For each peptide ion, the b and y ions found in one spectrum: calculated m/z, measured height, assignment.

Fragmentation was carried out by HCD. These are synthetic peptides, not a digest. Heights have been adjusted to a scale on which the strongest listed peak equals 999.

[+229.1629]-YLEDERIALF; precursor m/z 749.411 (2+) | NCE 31
    166.0863,30 y1
    279.1703,60 y2
    393.2336,140 b1
    506.3176,70 b2
    518.2690,130 b6 2+
    574.8111,30 b7 2+
    610.3297,170 b8 2+
    619.3926,90 y5
    635.3602,120 b3
    666.8717,230 b9 2+
    748.4352,999 y6
    750.3871,959 b4
    863.4622,80 y7
    879.4297,70 b5
    992.5048,60 y8
    1105.5887,140 y9

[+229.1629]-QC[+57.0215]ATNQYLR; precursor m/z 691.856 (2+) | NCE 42
    175.1190,999 y1
    288.2030,100 y2
    358.2288,450 b1
    451.2664,110 y3
    518.2595,360 b2
    579.3250,80 y4
    589.2966,410 b3
    690.3442,350 b4
    693.3679,80 y5
    794.4155,80 y6
    804.3871,380 b5
    865.4526,120 y7
    932.4457,370 b6
    1025.4833,220 y8
    1095.5090,80 b7

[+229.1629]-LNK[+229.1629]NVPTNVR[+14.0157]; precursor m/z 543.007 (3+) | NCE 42
    189.1346,999 y1
    288.2030,200 y2
    300.6768,20 y5 2+
    343.2543,200 b1
    402.2459,40 y3
    407.7812,160 b3 2+
    457.2972,120 b2
    464.8026,889 b4 2+
    503.2936,80 y4
    514.3369,569 b5 2+
    562.8632,20 b6 2+
    585.8615,50 y8 2+
    600.3464,649 y5
    613.3871,150 b7 2+
    642.8829,190 y9 2+
    670.4086,290 b8 2+
    699.4148,240 y6
    719.9427,30 b9 2+
    813.4577,120 y7
    928.5980,60 b4
    1027.6664,30 b5

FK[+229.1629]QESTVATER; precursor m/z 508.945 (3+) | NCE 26
    175.1190,210 y1
    253.1704,70 b2 2+
    317.1997,340 b3 2+
    381.7210,260 b4 2+
    405.2092,210 y3
    425.2370,90 b5 2+
    476.2463,809 y4
    505.3336,999 b2
    510.7515,70 y9 2+
    575.3148,519 y5
    633.3922,160 b3
    676.3624,539 y6
    689.3804,90 y10 2+
    762.4348,80 b4
    763.3945,819 y7
    892.4371,250 y8

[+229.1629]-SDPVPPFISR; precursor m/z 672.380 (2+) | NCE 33
    175.1190,120 y1
    262.1510,20 y2
    317.2022,80 b1
    358.7081,20 y6 2+
    375.2350,10 y3
    432.2292,999 b2
    529.2819,50 b3
    619.3562,20 y5
    628.3503,310 b4
    716.4090,160 y6
    912.5302,609 y8
    969.5243,40 b7
    1027.5571,20 y9
    1169.6404,10 b9

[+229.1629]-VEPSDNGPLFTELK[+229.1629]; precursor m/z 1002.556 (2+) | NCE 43
    329.2386,899 b1
    376.2757,589 y1
    458.2812,999 b2
    489.3598,410 y2
    555.3340,50 b3
    618.4024,160 y3
    624.3635,10 y9 2+
    642.3660,60 b4
    719.4501,240 y4
    757.3929,400 b5
    866.5185,150 y5
    871.4359,100 b6
    928.4573,180 b7
    979.6025,20 y6
    1025.5101,30 b8
    1076.6553,80 y7
    1133.6768,70 y8
    1138.5941,50 b9
    1247.7197,50 y9
    1285.6626,20 b10
    1362.7467,10 y10
    1546.8314,30 y12

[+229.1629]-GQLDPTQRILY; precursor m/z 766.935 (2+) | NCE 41
    182.0812,20 y1
    287.1917,130 b1
    295.1652,20 y2
    415.2502,290 b2
    528.3343,150 b3
    563.3143,80 b8 2+
    564.3504,40 y4
    619.8564,10 b9 2+
    643.3613,999 b4
    676.3984,10 b10 2+
    692.4090,50 y5
    740.4140,20 b5
    793.4567,10 y6
    841.4617,50 b6
    890.5094,709 y7
    969.5203,30 b7
    1005.5364,10 y8

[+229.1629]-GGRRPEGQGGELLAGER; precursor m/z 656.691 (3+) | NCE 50
    175.1190,999 y1
    181.0951,30 y3 2+
    250.6608,40 b3 2+
    287.1917,100 b1
    304.1616,40 y2
    344.2131,70 b2
    361.1830,130 y3
    432.2201,180 y4
    441.7590,70 b6 2+
    470.2697,70 b7 2+
    500.3142,100 b3
    534.2990,30 b8 2+
    545.3042,150 y5
    591.3205,110 b10 2+
    608.3018,30 y12 2+
    655.8418,330 b11 2+
    658.3882,150 y6
    712.3838,70 b12 2+
    844.4523,60 y8
    901.4738,140 y9
    1029.5323,30 y10
    1086.5538,150 y11
    1215.5964,40 y12
    1312.6492,130 y13